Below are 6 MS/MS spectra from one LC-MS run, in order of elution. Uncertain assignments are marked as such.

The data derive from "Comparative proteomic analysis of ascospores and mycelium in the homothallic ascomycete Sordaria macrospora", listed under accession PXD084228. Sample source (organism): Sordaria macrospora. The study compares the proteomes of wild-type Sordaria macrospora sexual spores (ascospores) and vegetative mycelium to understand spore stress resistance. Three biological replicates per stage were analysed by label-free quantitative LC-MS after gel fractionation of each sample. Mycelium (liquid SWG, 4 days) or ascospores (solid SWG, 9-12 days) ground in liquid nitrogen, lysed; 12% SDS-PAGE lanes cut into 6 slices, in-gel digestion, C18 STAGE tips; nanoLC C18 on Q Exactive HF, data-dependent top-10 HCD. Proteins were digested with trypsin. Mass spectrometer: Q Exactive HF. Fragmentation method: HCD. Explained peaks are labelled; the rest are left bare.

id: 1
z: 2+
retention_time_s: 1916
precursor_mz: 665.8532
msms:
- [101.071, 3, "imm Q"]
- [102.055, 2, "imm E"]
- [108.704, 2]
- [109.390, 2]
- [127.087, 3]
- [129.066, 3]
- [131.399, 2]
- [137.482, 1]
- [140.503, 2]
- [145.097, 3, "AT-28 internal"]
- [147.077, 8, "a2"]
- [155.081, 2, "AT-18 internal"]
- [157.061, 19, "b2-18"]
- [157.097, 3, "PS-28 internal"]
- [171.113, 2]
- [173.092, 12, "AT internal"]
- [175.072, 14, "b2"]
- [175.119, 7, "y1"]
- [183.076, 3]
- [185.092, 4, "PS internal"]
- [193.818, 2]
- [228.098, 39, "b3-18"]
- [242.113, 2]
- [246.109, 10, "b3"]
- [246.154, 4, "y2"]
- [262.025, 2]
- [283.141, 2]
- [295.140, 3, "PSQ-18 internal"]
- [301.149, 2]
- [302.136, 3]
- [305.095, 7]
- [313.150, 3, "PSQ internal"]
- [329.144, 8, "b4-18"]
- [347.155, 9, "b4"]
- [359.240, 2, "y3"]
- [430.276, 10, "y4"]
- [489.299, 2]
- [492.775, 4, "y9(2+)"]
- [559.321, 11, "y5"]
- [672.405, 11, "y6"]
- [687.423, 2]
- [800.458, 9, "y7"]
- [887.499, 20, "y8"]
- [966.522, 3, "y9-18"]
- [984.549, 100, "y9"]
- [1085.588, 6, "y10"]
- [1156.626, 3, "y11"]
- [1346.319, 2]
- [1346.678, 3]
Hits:
  SSATPSQLEALAR: 0.99
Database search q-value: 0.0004
Organism: Sordaria macrospora
Measured neutral mass: 1329.692 Da
Residues whose order the peaks leave open: none

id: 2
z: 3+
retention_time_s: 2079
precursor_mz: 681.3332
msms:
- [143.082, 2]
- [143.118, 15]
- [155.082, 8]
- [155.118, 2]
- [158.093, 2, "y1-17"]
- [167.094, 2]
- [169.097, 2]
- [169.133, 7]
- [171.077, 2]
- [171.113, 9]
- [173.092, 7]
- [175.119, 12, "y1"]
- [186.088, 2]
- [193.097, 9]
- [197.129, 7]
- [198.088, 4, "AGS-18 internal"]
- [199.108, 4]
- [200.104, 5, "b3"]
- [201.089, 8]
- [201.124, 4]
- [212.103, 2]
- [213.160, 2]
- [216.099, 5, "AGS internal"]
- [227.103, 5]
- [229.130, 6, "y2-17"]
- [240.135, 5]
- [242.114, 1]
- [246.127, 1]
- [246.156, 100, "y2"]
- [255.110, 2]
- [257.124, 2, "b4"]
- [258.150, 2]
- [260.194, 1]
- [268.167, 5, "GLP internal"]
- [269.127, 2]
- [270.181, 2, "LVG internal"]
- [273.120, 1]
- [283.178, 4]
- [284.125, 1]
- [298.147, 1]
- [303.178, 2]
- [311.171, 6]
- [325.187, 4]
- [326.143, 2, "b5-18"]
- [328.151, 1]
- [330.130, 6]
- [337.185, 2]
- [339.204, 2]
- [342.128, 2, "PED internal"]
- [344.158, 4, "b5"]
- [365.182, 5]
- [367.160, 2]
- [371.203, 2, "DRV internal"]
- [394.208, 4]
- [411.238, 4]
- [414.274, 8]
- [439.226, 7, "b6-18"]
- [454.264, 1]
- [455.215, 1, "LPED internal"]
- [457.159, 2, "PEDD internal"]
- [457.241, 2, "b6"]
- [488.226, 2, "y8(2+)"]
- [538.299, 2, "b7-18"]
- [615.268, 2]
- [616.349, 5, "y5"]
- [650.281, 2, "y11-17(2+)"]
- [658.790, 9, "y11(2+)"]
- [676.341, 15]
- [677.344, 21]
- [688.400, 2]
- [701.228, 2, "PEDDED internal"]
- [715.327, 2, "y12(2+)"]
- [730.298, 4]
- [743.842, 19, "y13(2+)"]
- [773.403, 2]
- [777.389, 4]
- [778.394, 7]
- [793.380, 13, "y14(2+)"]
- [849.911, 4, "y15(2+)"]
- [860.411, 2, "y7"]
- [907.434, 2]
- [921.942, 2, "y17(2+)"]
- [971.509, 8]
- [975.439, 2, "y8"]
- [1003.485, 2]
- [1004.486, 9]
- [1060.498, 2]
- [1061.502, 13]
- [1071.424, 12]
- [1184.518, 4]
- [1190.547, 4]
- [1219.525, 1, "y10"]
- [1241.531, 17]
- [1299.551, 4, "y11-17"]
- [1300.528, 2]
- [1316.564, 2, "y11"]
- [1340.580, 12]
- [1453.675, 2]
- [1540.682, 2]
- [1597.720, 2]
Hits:
  GAAGSLVGLPEDDEDRVDAR: 0.99
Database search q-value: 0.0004
Organism: Sordaria macrospora
Measured neutral mass: 2040.978 Da
Residues whose order the peaks leave open: G1-A3, E11-D12, E14-D15, R16-D18

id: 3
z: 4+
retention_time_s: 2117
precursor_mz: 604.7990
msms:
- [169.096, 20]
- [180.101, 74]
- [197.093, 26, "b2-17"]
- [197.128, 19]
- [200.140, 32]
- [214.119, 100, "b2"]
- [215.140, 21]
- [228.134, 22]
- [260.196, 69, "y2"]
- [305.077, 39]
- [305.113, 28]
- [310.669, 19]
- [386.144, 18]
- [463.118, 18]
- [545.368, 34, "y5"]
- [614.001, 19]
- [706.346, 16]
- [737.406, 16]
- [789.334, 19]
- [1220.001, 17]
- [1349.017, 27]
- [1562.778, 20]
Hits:
  VNLM[Oxidation]DASGAEHKAEDDTATAILK: 0.60
Measured neutral mass: 2415.167 Da

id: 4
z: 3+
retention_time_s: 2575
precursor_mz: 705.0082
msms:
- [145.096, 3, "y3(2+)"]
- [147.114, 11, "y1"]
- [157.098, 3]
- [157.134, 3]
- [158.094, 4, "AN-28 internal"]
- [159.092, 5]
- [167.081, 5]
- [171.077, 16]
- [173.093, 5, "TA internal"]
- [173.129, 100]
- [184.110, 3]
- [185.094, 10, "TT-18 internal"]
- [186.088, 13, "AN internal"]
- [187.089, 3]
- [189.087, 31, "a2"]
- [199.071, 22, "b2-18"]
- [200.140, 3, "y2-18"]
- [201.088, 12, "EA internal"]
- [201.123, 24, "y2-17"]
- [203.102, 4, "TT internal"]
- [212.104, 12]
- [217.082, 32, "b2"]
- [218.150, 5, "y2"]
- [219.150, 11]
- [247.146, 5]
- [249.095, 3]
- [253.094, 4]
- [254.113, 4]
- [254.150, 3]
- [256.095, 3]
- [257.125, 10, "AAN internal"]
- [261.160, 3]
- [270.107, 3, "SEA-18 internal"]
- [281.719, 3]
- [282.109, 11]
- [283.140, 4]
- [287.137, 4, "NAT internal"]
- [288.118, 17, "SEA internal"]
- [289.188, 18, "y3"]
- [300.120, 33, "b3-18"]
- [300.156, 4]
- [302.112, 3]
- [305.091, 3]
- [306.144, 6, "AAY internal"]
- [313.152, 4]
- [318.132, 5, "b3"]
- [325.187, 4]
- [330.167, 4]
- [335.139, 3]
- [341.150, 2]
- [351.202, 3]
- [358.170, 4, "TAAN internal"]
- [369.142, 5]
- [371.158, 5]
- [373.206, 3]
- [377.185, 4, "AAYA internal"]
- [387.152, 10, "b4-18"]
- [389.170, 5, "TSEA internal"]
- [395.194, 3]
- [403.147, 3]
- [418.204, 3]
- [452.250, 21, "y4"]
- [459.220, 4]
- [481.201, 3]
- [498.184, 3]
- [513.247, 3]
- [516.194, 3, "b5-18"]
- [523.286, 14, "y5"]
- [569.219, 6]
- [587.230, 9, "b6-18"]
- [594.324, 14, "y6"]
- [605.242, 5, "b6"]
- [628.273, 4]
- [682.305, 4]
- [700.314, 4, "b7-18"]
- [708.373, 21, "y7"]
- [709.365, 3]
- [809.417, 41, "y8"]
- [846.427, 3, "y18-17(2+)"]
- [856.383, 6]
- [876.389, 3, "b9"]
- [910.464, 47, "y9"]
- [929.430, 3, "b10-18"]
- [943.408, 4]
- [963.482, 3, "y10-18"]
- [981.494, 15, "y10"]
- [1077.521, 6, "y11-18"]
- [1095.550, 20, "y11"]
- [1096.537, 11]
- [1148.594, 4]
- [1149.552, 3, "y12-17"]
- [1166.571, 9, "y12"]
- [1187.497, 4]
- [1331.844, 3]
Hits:
  DTTSEALGTAANATTNAAYAAK: 0.99
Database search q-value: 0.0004
Organism: Sordaria macrospora
Measured neutral mass: 2112.003 Da
Residues whose order the peaks leave open: D1-T2, S4-A6, L7-T9

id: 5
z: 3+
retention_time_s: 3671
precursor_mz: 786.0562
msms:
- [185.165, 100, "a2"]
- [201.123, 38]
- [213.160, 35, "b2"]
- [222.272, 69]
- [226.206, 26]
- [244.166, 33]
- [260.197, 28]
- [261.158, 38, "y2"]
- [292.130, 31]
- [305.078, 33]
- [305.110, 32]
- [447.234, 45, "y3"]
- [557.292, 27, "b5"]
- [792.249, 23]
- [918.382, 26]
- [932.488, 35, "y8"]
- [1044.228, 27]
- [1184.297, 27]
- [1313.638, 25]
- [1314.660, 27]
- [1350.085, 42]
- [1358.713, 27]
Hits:
  IVTNEVQFYQSDDLGTVWNK: 0.90
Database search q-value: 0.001
Organism: Sordaria macrospora
Measured neutral mass: 2355.147 Da
Residues whose order the peaks leave open: I1-V2, T3-E5, V6-D12, D13-V17, N19-K20

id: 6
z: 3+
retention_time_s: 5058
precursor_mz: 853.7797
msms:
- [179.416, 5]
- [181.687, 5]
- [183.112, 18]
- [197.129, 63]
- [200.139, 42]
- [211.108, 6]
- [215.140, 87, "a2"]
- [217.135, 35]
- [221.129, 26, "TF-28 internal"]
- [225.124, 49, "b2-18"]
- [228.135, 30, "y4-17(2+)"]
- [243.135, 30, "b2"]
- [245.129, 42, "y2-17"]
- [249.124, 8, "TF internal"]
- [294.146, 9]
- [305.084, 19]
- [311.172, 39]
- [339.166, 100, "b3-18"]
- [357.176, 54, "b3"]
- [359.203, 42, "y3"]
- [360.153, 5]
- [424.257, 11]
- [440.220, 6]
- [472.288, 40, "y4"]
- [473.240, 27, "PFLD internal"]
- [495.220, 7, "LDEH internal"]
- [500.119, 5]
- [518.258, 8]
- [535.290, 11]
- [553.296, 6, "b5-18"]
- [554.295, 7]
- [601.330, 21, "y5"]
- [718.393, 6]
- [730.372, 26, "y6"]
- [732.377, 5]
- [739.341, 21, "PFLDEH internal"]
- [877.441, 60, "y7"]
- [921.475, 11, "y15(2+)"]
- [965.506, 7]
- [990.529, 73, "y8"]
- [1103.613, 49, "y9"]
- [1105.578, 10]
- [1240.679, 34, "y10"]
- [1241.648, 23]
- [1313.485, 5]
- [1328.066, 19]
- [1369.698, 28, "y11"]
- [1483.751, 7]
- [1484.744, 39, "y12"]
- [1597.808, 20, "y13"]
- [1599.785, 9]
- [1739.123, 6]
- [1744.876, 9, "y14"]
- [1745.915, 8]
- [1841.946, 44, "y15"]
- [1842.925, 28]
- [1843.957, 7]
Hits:
  ELNITFPFLDEHLLFEELPSR: 0.99
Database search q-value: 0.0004
Organism: Sordaria macrospora
Measured neutral mass: 2558.317 Da
Residues whose order the peaks leave open: E1-L2, I4-F6, P19-R21